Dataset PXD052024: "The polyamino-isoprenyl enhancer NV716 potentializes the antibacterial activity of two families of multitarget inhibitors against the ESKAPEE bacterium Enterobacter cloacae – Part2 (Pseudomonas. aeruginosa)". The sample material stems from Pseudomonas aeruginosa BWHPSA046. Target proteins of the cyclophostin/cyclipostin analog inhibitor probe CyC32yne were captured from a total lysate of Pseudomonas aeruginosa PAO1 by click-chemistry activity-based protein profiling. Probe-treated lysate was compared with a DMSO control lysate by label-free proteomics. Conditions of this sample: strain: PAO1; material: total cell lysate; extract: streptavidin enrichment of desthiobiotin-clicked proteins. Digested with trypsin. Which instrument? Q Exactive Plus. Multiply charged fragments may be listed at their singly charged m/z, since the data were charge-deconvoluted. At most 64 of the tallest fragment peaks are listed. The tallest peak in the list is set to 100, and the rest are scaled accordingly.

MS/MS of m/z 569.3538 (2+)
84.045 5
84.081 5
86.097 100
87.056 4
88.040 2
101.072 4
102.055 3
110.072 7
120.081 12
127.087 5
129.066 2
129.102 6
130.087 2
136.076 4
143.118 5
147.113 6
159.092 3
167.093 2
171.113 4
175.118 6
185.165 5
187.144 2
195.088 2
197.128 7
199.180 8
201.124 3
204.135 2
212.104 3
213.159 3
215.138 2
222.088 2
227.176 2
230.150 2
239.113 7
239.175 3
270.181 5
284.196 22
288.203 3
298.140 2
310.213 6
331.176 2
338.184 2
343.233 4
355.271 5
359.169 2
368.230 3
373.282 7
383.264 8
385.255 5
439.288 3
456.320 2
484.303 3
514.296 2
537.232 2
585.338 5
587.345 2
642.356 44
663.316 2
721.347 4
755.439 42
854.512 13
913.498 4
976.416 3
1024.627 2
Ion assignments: imm(L/I) at 86.097; y(6) at 642.356; y(7) at 755.439; b(3) at 284.196; y(8) at 854.512; b(4) at 383.264; y(1) at 175.118; imm(E-18) at 84.045; LV-28 internal at 185.165; GLV internal at 270.181; y(3) at 385.255; a(2) at 143.118; a(4) at 355.271; y(5) at 585.338; b(2) at 171.113; GA-28 internal at 101.072; y(2) at 288.203; imm(E) at 102.055; LV internal at 213.159; y(9)(2+) at 484.303; y(3)-17 at 368.230; y(4) at 514.296; GA internal at 129.066; AEP internal at 298.140; y(10) at 1024.627
Match: LGLVLGAEPLR, probability 0.99
Backbone bonds with an ion: 10 of 10; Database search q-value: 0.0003; Protein: Arginine--pyruvate transaminase AruH (aruH, Q9HUI9); Location: 366-376; Taxon: Pseudomonas aeruginosa; Precursor neutral mass: 1136.693 Da